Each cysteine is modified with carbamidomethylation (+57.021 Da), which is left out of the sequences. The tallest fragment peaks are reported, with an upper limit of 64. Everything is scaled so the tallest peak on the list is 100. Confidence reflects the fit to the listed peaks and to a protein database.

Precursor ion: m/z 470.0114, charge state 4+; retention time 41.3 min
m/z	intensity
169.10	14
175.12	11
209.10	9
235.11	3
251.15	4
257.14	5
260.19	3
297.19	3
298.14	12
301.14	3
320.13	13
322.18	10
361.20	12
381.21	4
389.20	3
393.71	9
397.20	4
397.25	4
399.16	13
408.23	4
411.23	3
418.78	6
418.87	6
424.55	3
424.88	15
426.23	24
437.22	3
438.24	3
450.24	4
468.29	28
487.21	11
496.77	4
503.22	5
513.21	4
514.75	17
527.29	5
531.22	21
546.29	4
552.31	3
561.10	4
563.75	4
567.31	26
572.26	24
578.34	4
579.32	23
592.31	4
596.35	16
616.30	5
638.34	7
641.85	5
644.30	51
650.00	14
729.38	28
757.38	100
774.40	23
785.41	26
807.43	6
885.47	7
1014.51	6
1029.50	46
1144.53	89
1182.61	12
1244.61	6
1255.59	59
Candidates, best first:
1) DRDGSLIKPAEVQAHLK (high)
Modified residues: none; Molecular formula: C81H137N25O26; Matched intensity: 41%; Bonds covered: 10 of 16; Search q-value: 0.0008; Precursor neutral mass: 1876.016 Da; Cleavage: one end was not made by the enzyme; Stretches of unproven order: D1-S5, P9-A10, L16-K17
What each peak is: 260.19 (y2 +LK), 397.25 (y3 +H), 468.29 (y4 +A), 596.35 (y5 +Q), 496.77 (y9++), 531.22 (b5), 644.30 (b6 +L), 757.38 (b7 +I), 885.47 (b8 +K), 527.29 (b10++ +PA), 1182.61 (b11 +E), 579.32 (y5-NH3), 807.43 (y7-NH3), 552.31 (y10-NH3++), 513.21 (b5-H2O), 503.22 (a5), 616.30 (a6), 729.38 (a7), 297.19 (int(KPA)), 298.14 (int(PAE)), 322.18 (int(AHL)), 426.23 (int(KPAE))

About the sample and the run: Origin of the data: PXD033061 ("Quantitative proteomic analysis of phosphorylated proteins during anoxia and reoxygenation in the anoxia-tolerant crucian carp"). The sample analysed here came from Carassius carassius. Recorded for this sample: material: brain; extract: phosphopeptides (TiO2 enrichment). Digestion protease: trypsin. The spectra were recorded on Q Exactive.